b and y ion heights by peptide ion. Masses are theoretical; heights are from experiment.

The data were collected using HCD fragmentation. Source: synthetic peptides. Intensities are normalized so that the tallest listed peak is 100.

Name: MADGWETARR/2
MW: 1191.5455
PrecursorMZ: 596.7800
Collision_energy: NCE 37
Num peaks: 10
175.12 54 y1
203.08 11 b2
318.11 5 b3
438.23 100 y7 2+
495.74 7 y8 2+
503.30 7 y4
531.26 6 y9 2+
632.35 5 y5
875.45 5 y7
990.48 4 y8

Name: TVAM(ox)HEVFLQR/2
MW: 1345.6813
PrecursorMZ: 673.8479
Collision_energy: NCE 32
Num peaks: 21
175.12 29 y1
201.12 52 b2
272.16 39 b3
303.18 16 y2
416.26 18 y3
419.20 10 b4
464.75 82 y7 2+
538.27 22 y8 2+
556.25 8 b5
563.33 47 y4
573.79 62 y9 2+
623.32 10 y10 2+
662.40 67 y5
685.30 11 b6
784.37 10 b7
791.44 96 y6
928.50 100 y7
931.43 3 b8
1044.52 4 b9
1075.54 10 y8
1146.57 22 y9

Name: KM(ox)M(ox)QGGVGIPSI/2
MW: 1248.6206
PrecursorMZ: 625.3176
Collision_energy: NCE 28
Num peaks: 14
132.10 3 y1
219.13 6 y2
276.14 1 b2
316.19 100 y3
411.19 3 b8 2+
429.27 1 y4
467.73 3 b9 2+
516.25 1 b10 2+
559.77 1 b11 2+
665.27 1 b6
764.34 4 b7
821.36 7 b8
934.45 58 b9
1118.53 1 b11

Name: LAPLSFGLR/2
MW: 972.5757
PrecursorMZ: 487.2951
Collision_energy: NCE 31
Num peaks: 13
175.12 4 y1
185.13 8 b2
282.18 2 b3
288.20 1 y2
345.22 6 y3
346.71 1 y6 2+
395.23 64 y7 2+
430.75 2 y8 2+
492.29 12 y4
579.32 100 y5
692.41 39 y6
789.46 46 y7
860.50 3 y8

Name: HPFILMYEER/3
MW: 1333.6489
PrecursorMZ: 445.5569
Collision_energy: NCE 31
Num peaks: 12
175.12 29 y1
235.12 39 b2
298.64 4 y4 2+
304.16 43 y2
382.19 19 b3
433.20 45 y3
495.27 52 b4
596.27 100 y4
608.36 36 b5
727.31 56 y5
739.40 8 b6
840.39 4 y6

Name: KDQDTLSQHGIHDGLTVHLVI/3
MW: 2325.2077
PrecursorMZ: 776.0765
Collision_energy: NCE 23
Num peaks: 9
231.17 27 y2
244.13 17 b2
481.31 17 y4
527.25 20 b9 2+
552.31 24 y10 2+
612.30 27 b11 2+
923.46 100 b17 2+
991.99 63 b18 2+
1099.56 29 y20 2+

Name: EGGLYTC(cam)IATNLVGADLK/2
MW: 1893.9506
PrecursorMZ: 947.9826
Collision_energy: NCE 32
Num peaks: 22
147.11 11 y1
244.09 54 b3
260.20 30 y2
357.18 30 b4
375.22 21 y3
446.26 11 y4
503.28 90 y5
520.24 8 b5
602.35 39 y6
621.29 5 b6
715.43 21 y7
781.32 5 b7
829.48 23 y8
894.40 2 b8
930.53 52 y9
965.44 1 b9
1001.56 100 y10
1114.65 42 y11
1274.68 58 y12
1293.61 4 b12
1375.72 70 y13
1538.79 27 y14

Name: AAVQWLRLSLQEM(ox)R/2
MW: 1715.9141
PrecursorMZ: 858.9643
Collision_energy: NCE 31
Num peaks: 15
143.08 8 b2
175.12 63 y1
242.15 18 b3
322.15 61 y2
370.21 16 b4
451.20 7 y3
556.29 19 b5
579.26 10 y4
779.37 15 y6
825.47 20 b7
892.46 15 y7
1025.59 15 b9
1138.67 19 b10
1395.77 100 b12
1542.81 10 b13

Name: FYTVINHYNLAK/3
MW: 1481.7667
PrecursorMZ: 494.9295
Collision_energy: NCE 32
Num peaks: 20
147.11 88 y1
218.15 64 y2
311.14 48 b2
331.23 18 y3
373.20 29 y6 2+
412.19 10 b3
430.22 52 y7 2+
438.22 1 b7 2+
445.28 34 y4
486.77 87 y8 2+
536.30 47 y9 2+
586.82 100 y10 2+
608.34 55 y5
668.36 24 y11 2+
745.40 51 y6
859.44 76 y7
875.44 1 b7
972.53 69 y8
1071.59 12 y9
1172.64 4 y10

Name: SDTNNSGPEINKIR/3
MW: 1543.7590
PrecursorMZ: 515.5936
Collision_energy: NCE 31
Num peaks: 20
175.12 34 y1
203.07 88 b2
288.20 30 y2
304.11 13 b3
322.22 12 y5 2+
416.30 20 y3
435.26 63 y7 2+
463.77 91 y8 2+
507.29 100 y9 2+
530.34 77 y4
564.31 80 y10 2+
621.33 64 y11 2+
643.42 45 y5
671.86 69 y12 2+
729.37 18 y13 2+
772.47 20 y6
869.52 53 y7
926.54 45 y8
1013.57 25 y9
1127.62 9 y10

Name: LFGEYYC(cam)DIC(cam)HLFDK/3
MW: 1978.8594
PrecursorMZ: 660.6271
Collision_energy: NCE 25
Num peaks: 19
147.11 3 y1
261.16 22 b2
262.14 3 y2
318.18 4 b3
409.21 4 y3
447.22 2 b4
466.74 1 y7 2+
522.29 2 y4
659.35 3 y5
685.80 8 y10 2+
767.33 17 y11 2+
819.38 4 y6
831.85 5 y12 2+
860.36 100 y13 2+
932.47 2 y7
933.89 28 y14 2+
1047.49 2 y8
1207.52 4 y9
1370.59 2 y10

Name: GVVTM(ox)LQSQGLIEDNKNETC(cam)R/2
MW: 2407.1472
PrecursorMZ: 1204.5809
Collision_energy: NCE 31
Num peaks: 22
157.10 5 b2
175.12 44 y1
256.17 20 b3
335.15 21 y2
357.21 28 b4
436.20 38 y3
504.25 28 b5
565.24 35 y4
617.33 27 b6
679.28 60 y5
745.39 20 b7
807.38 30 y6
896.42 12 y15 2+
921.42 100 y7
952.96 15 y16 2+
960.48 10 b9
1036.45 47 y8
1165.49 80 y9
1278.57 54 y10
1391.66 12 y11
1448.68 69 y12
1576.74 24 y13

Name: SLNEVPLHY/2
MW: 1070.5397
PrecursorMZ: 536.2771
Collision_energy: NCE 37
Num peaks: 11
182.08 7 y1
201.12 25 b2
265.14 2 y4 2+
315.17 8 b3
319.14 100 y2
432.22 10 y3
444.21 4 b4
529.28 78 y4
628.35 17 y5
757.39 3 y6
871.43 12 y7

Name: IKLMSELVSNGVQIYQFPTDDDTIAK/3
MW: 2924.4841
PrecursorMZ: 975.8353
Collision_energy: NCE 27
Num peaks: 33
147.11 4 y1
218.15 5 y2
242.19 4 b2
331.23 3 y3
355.27 1 b3
432.28 5 y4
486.31 2 b4
488.24 20 y9 2+
547.31 5 y5
561.77 9 y10 2+
586.82 2 b11 2+
636.36 1 b12 2+
662.34 6 y6
700.38 6 b13 2+
702.39 7 b6
756.93 3 b14 2+
777.36 5 y7
815.47 9 b7
878.41 8 y8
914.54 13 b8
975.46 100 y9
976.02 15 b17 2+
1001.57 4 b9
1115.61 1 b10
1122.53 45 y10
1172.63 4 b11
1250.59 11 y11
1271.70 6 b12
1399.76 4 b13
1413.65 19 y12
1512.85 3 b14
1526.74 5 y13
1654.80 2 y14